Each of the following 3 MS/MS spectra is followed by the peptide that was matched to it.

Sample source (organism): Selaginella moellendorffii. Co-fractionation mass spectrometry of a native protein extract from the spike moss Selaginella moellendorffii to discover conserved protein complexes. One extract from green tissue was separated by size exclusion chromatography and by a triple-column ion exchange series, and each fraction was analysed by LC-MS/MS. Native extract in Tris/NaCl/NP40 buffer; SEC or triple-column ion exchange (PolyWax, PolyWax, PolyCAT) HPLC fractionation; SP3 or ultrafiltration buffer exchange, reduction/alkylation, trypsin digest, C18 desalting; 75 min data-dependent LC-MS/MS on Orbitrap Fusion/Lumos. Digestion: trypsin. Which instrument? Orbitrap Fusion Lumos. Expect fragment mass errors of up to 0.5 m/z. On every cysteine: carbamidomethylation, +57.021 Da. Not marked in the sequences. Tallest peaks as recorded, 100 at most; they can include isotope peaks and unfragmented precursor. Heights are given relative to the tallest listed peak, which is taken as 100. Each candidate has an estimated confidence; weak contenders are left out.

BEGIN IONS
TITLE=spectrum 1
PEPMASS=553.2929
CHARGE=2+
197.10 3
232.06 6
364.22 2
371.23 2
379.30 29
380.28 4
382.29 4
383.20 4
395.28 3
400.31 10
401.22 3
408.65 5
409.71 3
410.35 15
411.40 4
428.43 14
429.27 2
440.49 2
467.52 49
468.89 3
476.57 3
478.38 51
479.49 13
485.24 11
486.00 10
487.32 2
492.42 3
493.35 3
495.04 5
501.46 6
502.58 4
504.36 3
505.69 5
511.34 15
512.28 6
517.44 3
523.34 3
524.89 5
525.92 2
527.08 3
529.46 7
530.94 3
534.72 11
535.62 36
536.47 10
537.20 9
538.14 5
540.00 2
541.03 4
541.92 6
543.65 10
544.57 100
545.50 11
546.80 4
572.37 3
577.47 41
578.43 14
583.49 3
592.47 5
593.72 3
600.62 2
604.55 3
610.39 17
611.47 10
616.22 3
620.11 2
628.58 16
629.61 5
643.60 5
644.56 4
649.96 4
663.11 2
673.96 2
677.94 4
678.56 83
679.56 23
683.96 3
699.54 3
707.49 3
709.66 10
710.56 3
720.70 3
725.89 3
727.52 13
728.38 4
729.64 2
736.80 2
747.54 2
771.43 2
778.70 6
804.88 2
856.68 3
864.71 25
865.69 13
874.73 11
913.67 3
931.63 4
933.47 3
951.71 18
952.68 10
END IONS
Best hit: GPSWTVVFGR - 99%
PTMs: none
Fragment ions:
544.57	parent-H2O++
678.56	y6
478.38	y4
467.52	y8-H2O++
577.47	y5
379.30	y3
864.71	y7
679.56	y6 isotope
951.71	y8
610.39	b6-H2O
628.58	b6
410.35	b4-H2O
511.34	b5-H2O
578.43	y5 isotope
428.43	b4
727.52	b7
479.49	y4 isotope
865.69	y7 isotope
874.73	b8
709.66	b7-H2O
952.68	y8 isotope
400.31	a4
529.46	b5
512.28	b5-H2O isotope
629.61	b6 isotope
728.38	b7 isotope
411.40	b4-H2O isotope
380.28	y3 isotope
931.63	b9
710.56	b7-H2O isotope
913.67	b9-H2O
856.68	b8-H2O
429.27	b4 isotope

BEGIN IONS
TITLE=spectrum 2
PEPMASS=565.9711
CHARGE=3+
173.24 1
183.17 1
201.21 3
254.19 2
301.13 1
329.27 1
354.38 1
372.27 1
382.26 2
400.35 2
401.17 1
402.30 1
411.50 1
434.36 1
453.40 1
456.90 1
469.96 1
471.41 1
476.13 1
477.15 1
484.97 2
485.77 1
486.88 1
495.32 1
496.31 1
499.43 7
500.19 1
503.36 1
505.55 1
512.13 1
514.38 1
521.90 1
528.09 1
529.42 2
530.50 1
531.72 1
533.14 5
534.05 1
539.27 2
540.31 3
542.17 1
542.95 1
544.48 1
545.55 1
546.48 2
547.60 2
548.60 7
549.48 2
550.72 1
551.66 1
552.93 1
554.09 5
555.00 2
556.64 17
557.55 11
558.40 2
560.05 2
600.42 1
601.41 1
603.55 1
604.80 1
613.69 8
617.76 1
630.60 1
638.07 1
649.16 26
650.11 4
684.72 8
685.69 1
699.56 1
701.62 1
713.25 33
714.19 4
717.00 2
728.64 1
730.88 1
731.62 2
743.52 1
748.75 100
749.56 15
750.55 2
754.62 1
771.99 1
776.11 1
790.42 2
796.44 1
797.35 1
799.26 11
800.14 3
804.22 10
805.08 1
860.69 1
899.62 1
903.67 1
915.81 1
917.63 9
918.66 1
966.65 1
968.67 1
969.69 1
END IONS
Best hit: VTAGAAEKPM(ox)ITVTYK - 99%
PTMs: oxidation on M10 | Protein match: Uncharacterized protein (SELMODRAFT_187834, D8RBE2)
Fragment ions:
748.75	y14++
713.25	y13++
649.16	y11++
799.26	y15++
684.72	y12++ or b14-H2O++
613.69	y10++
499.43	y14+++
533.14	y15+++
201.21	b2
560.05	parent-H2O+++
254.19	b3-H2O
400.35	b5
484.97	y8++
401.17	b5 isotope

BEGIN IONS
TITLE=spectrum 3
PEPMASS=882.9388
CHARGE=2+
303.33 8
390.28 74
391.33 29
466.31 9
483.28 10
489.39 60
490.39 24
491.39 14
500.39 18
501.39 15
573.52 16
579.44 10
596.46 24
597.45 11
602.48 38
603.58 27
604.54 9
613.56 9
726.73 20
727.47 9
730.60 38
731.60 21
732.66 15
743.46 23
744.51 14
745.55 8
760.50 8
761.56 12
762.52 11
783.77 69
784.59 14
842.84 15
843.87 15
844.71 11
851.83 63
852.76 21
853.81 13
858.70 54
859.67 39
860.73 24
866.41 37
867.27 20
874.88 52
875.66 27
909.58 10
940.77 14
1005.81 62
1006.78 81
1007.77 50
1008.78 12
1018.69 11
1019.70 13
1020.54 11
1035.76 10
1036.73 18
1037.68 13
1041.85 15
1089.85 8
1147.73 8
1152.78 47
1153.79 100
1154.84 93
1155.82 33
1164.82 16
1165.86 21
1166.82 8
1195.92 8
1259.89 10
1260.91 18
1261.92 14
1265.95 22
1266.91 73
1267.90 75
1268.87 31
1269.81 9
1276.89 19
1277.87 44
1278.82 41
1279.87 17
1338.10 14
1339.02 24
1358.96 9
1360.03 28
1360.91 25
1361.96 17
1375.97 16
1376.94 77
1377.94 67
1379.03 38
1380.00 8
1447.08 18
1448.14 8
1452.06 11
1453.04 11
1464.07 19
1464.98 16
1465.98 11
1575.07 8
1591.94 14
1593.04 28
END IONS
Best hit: AENNALM(ox)FQQIVSGAR - 99%
PTMs: oxidation on M7 | Protein match: Tyrosinase copper-binding domain-containing protein (SELMODRAFT_185154, D8T3T5)
Fragment ions:
390.28	y4
1005.81	y9
489.39	y5
858.70	y8
1152.78	y10
602.48	y6
730.60	y7
490.39	y5 isotope
596.46	b6-NH3
743.46	b7-NH3
1265.95	y11
731.60	y7 isotope
1276.89	b11
500.39	b5
1375.97	b12
744.51	b7-NH3 isotope
597.45	b6-NH3 isotope
1035.76	b9
483.28	b5-NH3
613.56	b6
760.50	b7
303.33	y3